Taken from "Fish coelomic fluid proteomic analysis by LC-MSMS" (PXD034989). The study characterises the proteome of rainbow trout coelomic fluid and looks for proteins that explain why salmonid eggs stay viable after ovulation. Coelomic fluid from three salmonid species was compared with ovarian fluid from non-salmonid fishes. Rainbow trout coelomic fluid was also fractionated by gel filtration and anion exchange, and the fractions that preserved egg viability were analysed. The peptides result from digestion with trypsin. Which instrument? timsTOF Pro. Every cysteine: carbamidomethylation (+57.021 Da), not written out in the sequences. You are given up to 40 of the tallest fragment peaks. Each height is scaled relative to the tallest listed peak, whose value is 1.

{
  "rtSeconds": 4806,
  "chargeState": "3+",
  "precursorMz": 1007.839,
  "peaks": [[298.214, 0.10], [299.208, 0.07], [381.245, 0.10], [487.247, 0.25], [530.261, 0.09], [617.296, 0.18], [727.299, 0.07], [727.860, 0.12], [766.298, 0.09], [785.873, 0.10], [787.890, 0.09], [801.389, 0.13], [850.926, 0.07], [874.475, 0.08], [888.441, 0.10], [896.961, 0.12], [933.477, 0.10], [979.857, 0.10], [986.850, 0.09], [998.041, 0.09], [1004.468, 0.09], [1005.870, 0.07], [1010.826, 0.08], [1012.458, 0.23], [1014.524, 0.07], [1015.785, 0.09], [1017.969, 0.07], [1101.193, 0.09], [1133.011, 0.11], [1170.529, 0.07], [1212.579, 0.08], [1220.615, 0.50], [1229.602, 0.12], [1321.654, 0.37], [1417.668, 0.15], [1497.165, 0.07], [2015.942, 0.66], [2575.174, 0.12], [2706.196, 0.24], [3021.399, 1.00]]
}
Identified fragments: 487.247 y4; 1220.615 y11; 1321.654 y12; 896.961 y16^2+; 298.214 b3; 1229.602 b12; 888.441 y16-NH3^2+; 381.245 b4-H2O; 1212.579 b12-NH3
Candidate: AIITLTDSNDNAPQFVTPSYTVSVPENK (about even)